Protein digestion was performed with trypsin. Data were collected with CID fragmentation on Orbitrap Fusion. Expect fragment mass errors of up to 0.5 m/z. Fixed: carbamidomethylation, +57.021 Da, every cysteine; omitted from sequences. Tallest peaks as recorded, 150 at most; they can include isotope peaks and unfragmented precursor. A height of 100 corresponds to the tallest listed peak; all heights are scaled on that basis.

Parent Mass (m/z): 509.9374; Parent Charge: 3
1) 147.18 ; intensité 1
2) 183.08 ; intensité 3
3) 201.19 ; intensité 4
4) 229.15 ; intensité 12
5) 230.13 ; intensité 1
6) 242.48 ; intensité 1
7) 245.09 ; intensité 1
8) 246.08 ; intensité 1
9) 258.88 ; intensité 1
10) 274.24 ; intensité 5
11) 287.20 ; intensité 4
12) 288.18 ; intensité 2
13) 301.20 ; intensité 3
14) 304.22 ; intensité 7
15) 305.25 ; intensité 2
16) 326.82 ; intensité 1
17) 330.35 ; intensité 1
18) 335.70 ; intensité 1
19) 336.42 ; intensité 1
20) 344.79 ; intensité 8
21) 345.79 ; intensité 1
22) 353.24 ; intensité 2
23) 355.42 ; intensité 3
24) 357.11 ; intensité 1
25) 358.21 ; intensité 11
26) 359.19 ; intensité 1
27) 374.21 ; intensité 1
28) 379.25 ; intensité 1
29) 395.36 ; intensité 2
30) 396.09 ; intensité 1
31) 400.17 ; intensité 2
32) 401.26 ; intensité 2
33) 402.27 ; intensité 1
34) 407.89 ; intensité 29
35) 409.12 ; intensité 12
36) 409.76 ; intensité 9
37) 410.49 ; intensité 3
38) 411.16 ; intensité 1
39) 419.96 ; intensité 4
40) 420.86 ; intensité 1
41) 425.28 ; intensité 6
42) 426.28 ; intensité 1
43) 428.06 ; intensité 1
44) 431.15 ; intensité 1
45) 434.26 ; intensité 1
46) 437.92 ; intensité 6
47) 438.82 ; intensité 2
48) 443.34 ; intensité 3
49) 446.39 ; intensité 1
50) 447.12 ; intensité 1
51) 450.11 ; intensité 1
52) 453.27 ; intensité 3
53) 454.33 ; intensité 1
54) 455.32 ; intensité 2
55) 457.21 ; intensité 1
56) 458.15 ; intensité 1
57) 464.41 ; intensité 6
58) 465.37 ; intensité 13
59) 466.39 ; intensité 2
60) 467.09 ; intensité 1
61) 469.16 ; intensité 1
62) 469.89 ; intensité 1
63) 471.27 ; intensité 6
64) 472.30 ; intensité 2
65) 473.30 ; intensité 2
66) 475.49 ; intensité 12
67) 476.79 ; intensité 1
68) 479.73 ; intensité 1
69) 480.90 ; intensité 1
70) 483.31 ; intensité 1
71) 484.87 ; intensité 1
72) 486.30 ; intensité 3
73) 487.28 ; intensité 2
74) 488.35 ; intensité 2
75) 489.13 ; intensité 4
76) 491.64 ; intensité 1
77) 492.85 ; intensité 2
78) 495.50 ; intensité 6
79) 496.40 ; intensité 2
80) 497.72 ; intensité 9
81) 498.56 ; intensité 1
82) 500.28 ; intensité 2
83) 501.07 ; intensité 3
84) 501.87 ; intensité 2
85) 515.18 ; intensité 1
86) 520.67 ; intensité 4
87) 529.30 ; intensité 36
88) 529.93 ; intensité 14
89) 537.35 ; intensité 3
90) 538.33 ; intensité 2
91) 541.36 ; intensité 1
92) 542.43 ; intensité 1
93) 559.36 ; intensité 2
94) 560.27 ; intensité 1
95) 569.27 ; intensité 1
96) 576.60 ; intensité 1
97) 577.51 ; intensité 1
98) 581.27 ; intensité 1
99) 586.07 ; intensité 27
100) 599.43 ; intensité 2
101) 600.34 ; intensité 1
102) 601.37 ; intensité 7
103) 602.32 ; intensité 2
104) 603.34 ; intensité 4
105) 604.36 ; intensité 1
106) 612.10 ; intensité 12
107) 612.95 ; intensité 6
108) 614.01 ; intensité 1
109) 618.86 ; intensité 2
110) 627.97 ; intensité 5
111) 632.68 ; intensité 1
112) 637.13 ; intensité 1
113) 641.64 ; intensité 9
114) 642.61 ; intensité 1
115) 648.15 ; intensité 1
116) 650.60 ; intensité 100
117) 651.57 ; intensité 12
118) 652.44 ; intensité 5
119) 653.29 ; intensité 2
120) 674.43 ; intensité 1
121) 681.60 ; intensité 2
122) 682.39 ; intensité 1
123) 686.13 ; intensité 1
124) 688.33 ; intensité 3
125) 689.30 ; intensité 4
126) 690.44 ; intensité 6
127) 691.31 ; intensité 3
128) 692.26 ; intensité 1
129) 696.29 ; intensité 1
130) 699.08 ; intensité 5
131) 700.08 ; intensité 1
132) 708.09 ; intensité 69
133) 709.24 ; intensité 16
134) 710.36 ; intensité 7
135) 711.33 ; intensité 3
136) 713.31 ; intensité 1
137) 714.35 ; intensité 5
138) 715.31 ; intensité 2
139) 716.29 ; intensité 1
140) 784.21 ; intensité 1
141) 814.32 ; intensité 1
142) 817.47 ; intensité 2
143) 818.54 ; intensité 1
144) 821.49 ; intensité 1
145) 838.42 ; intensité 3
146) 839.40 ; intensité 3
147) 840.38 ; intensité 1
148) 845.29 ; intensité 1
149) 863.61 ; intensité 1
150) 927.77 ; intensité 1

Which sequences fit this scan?
1. IDEIQDGRPTEVR (99%)

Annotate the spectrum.
274.24 (y2) | 601.37 (y5) | 407.89 (y7^2+) | 465.37 (y8^2+) | 529.30 (y9^2+) | 586.07 (y10^2+) | 650.60 (y11^2+) | 708.09 (y12^2+) | 229.15 (b2) | 358.21 (b3) | 471.27 (b4) | 714.35 (b6) | 464.41 (b8^2+) | 627.97 (b11^2+) | 486.30 (y4-H2O) | 641.64 (y11-H2O^2+) | 453.27 (b4-H2O) | 201.19 (a2) | 359.19 (b3 M+1) | 454.33 (b4-H2O M+1) | 472.30 (b4 M+1) | 602.32 (y5 M+1) | 715.31 (b6 M+1)

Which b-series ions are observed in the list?
b2, b3, b4, b6, b8 and b11.

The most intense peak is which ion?
You are looking at y11^2+ at m/z 650.60, which corresponds to the last 11 residues (EIQDGRPTEVR), charge 2+.

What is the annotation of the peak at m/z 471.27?
m/z 471.27 represents b4, namely the first 4 residues (IDEI), charge 1+.